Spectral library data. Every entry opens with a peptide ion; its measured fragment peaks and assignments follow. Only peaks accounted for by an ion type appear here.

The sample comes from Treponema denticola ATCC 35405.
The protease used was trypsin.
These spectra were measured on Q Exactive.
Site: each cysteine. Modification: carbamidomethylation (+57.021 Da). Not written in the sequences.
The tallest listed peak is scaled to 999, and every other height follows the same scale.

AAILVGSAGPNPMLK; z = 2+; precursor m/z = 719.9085
1183.658(52) <y12>
1070.567(199) <y11>
971.499(441) <y10>
953.480(39) <y10-H2O>
914.475(121) <y9>
827.445(107) <y8>
756.407(264) <y7>
699.386(141) <y6>
682.358(28) <y6-NH3>
602.333(29) <y5>
488.291(612) <y4>
440.196(63) <internal PNPM>
391.238(43) <y3>
369.250(218) <b4>
342.184(102) <internal PML>
341.256(105) <a4>
340.162(47) <internal AGPN>
298.213(69) <internal AIL>
269.124(88) <internal GPN>
260.197(143) <y2>
256.166(999) <b3>
242.185(33) <y2-H2O>
229.100(151) <internal PM>
228.170(36) <a3>
227.175(117) <internal IL>
226.118(34) <internal AGP>
213.160(187) <internal LV>
212.103(181) <internal PN>
201.105(50) <internal PM-CO>
199.181(104) <internal IL-CO>
185.165(269) <internal LV-CO>
185.129(71) <internal AI>
184.108(34) <internal PN-CO>
157.134(68) <internal AI-CO>
147.113(136) <y1>
143.082(110) <b2>
130.086(82) <y1-NH3>
129.102(226) <y1-H2O>
Conf.: 99%

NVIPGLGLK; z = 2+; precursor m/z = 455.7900
697.459(134) <y7>
584.377(505) <y6>
487.325(105) <y5>
438.271(160) <internal PGLGL>
430.301(61) <y4>
327.204(46) <b3>
325.187(219) <internal PGLG>
317.219(141) <y3>
292.692(54) <y6^2+>
268.166(154) <internal IPG>
260.197(41) <y2>
228.134(28) <internal GLG>
214.119(368) <b2>
186.124(999) <a2>
171.113(11) <internal GL>
155.082(128) <internal PG>
147.113(102) <y1>
143.118(14) <internal GL-CO>
130.086(43) <y1-NH3>
129.102(80) <y1-H2O>
127.087(114) <internal PG-CO>
Conf.: 99%

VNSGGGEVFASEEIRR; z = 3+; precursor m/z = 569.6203
1106.600(66) <y9>
1089.571(133) <y9-NH3>
1007.529(185) <y8>
990.501(473) <y8-NH3>
860.457(151) <y7>
843.432(409) <y7-NH3>
804.394(464) <y15^2+>
795.880(380) <y15-NH3^2+>
795.386(111) <y15-H2O^2+>
789.420(143) <y6>
772.393(290) <y6-NH3>
747.371(999) <y14^2+>
738.363(145) <y14-H2O^2+>
703.855(568) <y13^2+>
685.368(83) <y5-NH3>
675.344(471) <y12^2+>
646.833(265) <y11^2+>
618.322(131) <y10^2+>
609.320(62) <y10-H2O^2+>
573.347(92) <y4>
556.320(101) <y4-NH3>
553.801(552) <y9^2+>
504.267(499) <y8^2+>
444.304(129) <y3>
430.734(169) <y7^2+>
427.279(73) <y3-NH3>
343.161(84) <internal GGEV>
301.115(187) <internal GGGE>
286.140(95) <internal GEV>
259.105(116) <internal NSG>
247.144(79) <internal VF>
244.093(254) <internal GGE>
229.118(100) <internal EV>
219.149(95) <internal VF-CO>
217.082(68) <internal SE>
214.119(427) <b2>
202.082(223) <internal NS>
201.123(86) <internal EV-CO>
197.092(416) <b2-NH3>
187.071(251) <internal GE>
186.124(163) <a2>
184.071(109) <internal NS-H2O>
175.119(880) <y1>
174.088(114) <internal NS-CO>
158.092(80) <y1-NH3>
145.061(90) <internal SG>
120.081(314) <Imm-F>
Conf.: 99%

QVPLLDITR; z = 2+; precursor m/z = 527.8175
827.498(999) <y7>
810.475(64) <y7-NH3>
809.487(30) <y7-H2O>
730.446(282) <y6>
617.362(475) <y5>
552.343(41) <internal PLLDI>
504.278(211) <y4>
487.250(31) <y4-NH3>
439.255(247) <internal PLLD>
414.255(44) <y7^2+>
389.251(446) <y3>
372.224(25) <y3-NH3>
342.204(44) <internal LLD>
330.166(36) <internal DIT>
324.229(45) <internal PLL>
312.156(28) <internal DIT-H2O>
308.160(66) <b3-NH3>
276.168(60) <y2>
259.140(109) <y2-NH3>
228.134(115) <b2>
211.108(33) <b2-NH3>
210.123(155) <b2-H2O>
200.139(830) <a2>
175.119(310) <y1>
158.093(74) <y1-NH3>
Conf.: 99%